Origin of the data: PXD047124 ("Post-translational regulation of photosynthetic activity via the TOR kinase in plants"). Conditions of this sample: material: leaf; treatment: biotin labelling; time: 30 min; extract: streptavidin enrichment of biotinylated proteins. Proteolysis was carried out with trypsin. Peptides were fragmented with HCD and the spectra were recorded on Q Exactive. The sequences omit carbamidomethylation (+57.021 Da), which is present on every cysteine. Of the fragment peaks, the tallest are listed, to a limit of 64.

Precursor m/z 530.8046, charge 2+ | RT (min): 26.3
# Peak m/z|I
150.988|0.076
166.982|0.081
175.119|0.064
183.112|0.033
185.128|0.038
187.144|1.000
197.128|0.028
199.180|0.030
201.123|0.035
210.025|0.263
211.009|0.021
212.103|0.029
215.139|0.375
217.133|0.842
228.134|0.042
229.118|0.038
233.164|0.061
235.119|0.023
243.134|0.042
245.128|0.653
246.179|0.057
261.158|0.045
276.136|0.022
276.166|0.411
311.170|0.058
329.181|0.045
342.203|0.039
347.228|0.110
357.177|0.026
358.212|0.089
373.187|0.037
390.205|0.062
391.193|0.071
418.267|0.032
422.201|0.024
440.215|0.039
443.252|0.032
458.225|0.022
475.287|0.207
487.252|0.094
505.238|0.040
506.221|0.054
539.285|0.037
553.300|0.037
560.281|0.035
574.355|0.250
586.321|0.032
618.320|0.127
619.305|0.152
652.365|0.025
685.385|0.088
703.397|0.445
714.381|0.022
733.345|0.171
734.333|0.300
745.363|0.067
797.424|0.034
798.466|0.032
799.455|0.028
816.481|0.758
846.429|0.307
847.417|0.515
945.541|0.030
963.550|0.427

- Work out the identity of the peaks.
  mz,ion
217.133,a2
245.128,b2
311.170,internal NIT-H2O
329.181,internal NIT
342.203,internal IEV
358.212,b3
475.287,y4
487.252,b4
574.355,y5
586.321,b5
685.385,y6-H2O
703.397,y6
798.466,y7-H2O
799.455,y7-NH3
816.481,y7

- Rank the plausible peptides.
  1) MLIEVNITK - 85%
Likely also present: TLLDIDNTR, 2+, precursor 530.79. Ions: y1 175.119, b2 215.139, y2 276.166, y3 390.205, y5 618.320, y6 733.345, y7 846.429